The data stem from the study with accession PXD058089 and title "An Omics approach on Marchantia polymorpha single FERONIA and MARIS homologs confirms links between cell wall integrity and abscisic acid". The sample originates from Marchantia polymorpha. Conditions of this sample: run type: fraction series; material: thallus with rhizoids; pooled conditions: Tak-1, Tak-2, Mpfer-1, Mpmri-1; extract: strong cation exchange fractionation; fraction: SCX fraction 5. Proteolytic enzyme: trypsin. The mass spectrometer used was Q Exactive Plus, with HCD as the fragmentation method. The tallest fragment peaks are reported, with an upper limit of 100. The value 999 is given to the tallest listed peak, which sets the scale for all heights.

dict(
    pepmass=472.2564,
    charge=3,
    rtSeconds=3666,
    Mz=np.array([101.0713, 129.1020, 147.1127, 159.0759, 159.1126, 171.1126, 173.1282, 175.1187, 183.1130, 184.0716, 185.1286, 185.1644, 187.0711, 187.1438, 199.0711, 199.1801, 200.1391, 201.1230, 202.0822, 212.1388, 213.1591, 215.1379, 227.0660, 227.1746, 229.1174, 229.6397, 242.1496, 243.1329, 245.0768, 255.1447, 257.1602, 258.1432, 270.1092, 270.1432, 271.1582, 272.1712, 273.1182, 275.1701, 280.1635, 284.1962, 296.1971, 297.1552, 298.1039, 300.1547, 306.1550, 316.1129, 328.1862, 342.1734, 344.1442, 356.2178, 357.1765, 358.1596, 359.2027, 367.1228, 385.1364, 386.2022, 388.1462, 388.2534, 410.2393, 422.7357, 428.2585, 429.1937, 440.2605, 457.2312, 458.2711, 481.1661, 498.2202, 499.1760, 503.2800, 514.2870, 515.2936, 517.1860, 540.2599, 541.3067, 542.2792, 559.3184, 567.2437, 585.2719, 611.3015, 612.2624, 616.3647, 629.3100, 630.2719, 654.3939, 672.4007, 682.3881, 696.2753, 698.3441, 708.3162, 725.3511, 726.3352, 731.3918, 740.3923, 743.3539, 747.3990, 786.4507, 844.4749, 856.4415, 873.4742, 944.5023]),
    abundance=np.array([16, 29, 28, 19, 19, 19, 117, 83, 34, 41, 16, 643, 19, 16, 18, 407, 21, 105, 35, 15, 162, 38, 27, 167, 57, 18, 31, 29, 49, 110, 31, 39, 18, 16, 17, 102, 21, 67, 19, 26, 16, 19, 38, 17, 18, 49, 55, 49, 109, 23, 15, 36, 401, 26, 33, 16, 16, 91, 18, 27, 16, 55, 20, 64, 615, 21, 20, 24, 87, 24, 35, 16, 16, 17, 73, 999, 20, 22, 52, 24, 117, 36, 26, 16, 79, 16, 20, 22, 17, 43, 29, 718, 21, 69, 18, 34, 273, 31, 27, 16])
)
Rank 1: LIEDASNITVSPR
P(correct): 0.99
Not ruled out: nothing close
Modified residues: none | Formula: C60H103N17O22 | Calculated mass: 1413.7464 Da | Matched intensity: 57% | Protein: Photosystem I reaction center subunit III (AXG93_3661s1310, A0A176VMU7) | Location: 268-280 | Measured neutral mass: 1413.747 Da
Peak identities: 559.32 [y5]; 458.27 [y4]; 199.18 [a2]; 359.20 [y3]; 227.17 [b2]; 173.13 [internal TV-CO]; 255.14 [y2-NH3]; 201.12 [internal TV]; 272.17 [y2]; 175.12 [y1]; 672.40 [y6]; 542.28 [b5]; 743.35 [b7]; 328.19 [y6-NH3(2+)]; 429.19 [internal IEDA]; 611.30 [b6-H2O]; 245.08 [internal ED]; 316.11 [internal EDA]; 342.17 [y3-NH3]; 725.35 [b7-H2O]; 184.07 [internal SN-H2O]; 215.14 [internal IT]; 298.10 [internal EDA-H2O]; 358.16 [internal IED]; 629.31 [b6]; 202.08 [internal SN]; 786.45 [y7]; 183.11 [internal TV-H2O]; 856.44 [b8]; 243.13 [internal IE]; 726.34 [b7-NH3]; 227.07 [internal ED-H2O]; 873.47 [y8]; 514.29 [a5]; 356.22 [b3]; 273.12 [internal ASN]; 440.26 [y4-H2O]; 280.16 [y5(2+)]; 159.08 [internal AS]; 187.07 [internal DA]; 229.64 [y4(2+)]; 541.31 [y5-H2O]; 271.16 [y5-H2O(2+)]; 386.20 [internal ASNI]; 654.39 [y6-H2O]; 388.15 [internal DASN]; 187.14 [internal IT-CO]; 944.50 [y9]
Further peaks fit a co-eluting peptide: VLDIDLQK/2 at m/z 472.28, with 147.11 [y1]; 213.16 [b2]; 275.17 [y2]; 388.25 [y3]; 503.28 [y4]; 616.36 [y5]; 731.39 [y6]; 844.47 [y7]